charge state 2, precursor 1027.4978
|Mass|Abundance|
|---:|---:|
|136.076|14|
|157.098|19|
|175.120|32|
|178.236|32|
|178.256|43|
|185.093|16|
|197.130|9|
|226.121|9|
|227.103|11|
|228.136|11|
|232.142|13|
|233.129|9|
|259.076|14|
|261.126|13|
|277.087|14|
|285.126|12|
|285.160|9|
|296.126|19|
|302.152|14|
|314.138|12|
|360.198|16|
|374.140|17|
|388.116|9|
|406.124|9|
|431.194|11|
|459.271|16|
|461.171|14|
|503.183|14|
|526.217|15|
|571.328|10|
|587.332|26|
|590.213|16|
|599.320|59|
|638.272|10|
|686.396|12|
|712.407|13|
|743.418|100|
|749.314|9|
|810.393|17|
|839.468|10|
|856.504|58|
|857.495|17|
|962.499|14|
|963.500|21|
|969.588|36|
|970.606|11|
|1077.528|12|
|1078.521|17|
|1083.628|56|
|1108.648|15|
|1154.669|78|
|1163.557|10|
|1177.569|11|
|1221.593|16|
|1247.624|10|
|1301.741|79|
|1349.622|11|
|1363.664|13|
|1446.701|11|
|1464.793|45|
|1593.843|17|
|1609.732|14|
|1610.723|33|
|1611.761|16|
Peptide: SPEM(ox)EYFANLIGVQVQGR
Certainty: highly likely
Mods: oxidation on M4
Elemental formula: C90H140N24O29S
Error: -6.2 ppm
Explained intensity: 60%
Bond coverage: 16 of 17
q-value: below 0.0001
Source protein: D-3-phosphoglycerate dehydrogenase (Moth_0020, Q2RMH9)
Position in protein: 402-419
Fragment matches:
  136.08 Y immonium
  157.10 a2
  175.12 y1
  185.09 b2
  227.10 int. PE
  228.14 int. NL
  232.14 y2
  259.08 int. EM(ox)-H2O
  277.09 int. EM(ox)
  285.16 int. GVQ
  296.13 b3-H2O
  314.14 b3
  360.20 y3
  374.14 int. PEM(ox)
  459.27 y4
  461.17 b4
  503.18 int. PEM(ox)E
  526.22 b5-CH4SO
  587.33 y5
  590.21 b5
  686.40 y6
  743.42 y7
  839.47 y8-NH3
  856.50 y8
  969.59 y9
  1083.63 y10
  1154.67 y11
  1301.74 y12
  1464.79 y13
  1593.84 y14

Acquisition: The specimen is from Moorella thermoacetica ATCC 39073. Protease for the digest: trypsin. MS2 spectra: HCD, acquired on Orbitrap Fusion Lumos.